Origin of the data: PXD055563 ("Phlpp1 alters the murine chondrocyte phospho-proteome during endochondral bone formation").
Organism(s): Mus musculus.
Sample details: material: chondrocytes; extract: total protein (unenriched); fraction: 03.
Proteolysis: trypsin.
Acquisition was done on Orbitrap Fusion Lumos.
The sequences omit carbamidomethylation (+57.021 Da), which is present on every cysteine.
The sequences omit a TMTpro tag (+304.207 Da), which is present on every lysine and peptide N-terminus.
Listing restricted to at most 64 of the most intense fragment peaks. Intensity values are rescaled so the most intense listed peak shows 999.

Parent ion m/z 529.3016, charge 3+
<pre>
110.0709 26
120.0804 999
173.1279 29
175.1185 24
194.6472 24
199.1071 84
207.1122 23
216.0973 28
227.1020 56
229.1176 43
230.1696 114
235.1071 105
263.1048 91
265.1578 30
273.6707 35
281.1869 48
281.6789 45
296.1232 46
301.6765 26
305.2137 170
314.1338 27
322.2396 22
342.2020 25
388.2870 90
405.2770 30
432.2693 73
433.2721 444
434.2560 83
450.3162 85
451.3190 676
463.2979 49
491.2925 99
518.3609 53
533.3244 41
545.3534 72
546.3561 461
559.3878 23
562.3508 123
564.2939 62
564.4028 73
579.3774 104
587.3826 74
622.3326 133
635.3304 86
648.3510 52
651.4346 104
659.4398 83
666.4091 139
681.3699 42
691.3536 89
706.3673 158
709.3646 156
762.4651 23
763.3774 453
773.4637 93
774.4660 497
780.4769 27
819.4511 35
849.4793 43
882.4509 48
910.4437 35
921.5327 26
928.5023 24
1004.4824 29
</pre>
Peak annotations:
ion	m/z
y1	451.3190
tag ion	305.2137
b3	709.3646
b2	622.3326
y3	651.4346
b1	491.2925
b3-H2O	691.3536
y2	564.4028
a1	463.2979
internal-SPE-H2O	296.1232
a3	681.3699
b6-H2O	1004.4824
internal-SPE	314.1338
y4	780.4769
y4-H2O	762.4651
Top hit: WMSPESLK - very strong
Mods: only the fixed ones
Molecular formula: C60[13C]14H118N12[15N]4O19S
Error: -0.1 ppm
Cleavages seen: 7 of 7
Neutral mass: 1584.883 Da
Residues whose order the peaks leave open: none
Likely co-fragmented peptide: QLLDFSQK (3+, m/z 529.65): b2 546.3561, y2 579.3774, b3 659.4398, y3 666.4091, b4 774.4660, b5 921.5327, y5 928.5023